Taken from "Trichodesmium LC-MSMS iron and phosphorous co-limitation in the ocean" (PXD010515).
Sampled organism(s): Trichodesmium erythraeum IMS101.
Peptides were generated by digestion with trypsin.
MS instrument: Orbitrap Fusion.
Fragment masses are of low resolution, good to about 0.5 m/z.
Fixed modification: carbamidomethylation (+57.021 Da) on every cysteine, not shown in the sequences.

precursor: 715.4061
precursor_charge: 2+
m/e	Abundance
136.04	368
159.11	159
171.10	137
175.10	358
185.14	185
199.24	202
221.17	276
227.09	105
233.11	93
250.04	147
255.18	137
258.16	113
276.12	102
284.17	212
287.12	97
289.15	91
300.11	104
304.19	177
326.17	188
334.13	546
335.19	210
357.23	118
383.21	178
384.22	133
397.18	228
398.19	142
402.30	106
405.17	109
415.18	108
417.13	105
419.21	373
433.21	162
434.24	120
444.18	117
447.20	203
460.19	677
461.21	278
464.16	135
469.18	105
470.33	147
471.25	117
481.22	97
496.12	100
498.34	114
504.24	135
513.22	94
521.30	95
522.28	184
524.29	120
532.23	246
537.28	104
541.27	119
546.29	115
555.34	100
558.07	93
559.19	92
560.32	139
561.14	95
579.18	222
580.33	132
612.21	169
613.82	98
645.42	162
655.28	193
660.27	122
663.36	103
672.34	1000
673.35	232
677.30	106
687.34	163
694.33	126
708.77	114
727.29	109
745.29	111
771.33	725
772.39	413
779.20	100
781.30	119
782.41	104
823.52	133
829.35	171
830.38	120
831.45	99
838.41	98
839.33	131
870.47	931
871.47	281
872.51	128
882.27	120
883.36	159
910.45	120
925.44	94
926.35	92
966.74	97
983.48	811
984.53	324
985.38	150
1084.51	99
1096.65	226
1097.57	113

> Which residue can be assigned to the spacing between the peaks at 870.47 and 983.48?
Subtraction gives 113.01, which matches the residue mass of leucine or isoleucine (L/I) (113.08).

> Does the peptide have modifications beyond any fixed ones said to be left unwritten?
No, none.

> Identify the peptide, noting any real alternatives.
YGLILVVPDTSPR
Confidence in the match: 99%

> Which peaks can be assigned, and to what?
175.10 y1, 221.17 b2, 334.13 b3, 419.21 a4, 447.20 b4, 460.19 y4, 461.21 y4 M+1, 560.32 b5, 655.28 y6-NH3, 672.34 y6, 673.35 y6 M+1, 771.33 y7, 772.39 y7 M+1, 870.47 y8, 871.47 y8 M+1, 983.48 y9, 984.53 y9 M+1, 1096.65 y10, 1097.57 y10 M+1

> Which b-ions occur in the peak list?
b2, b3, b4 and b5.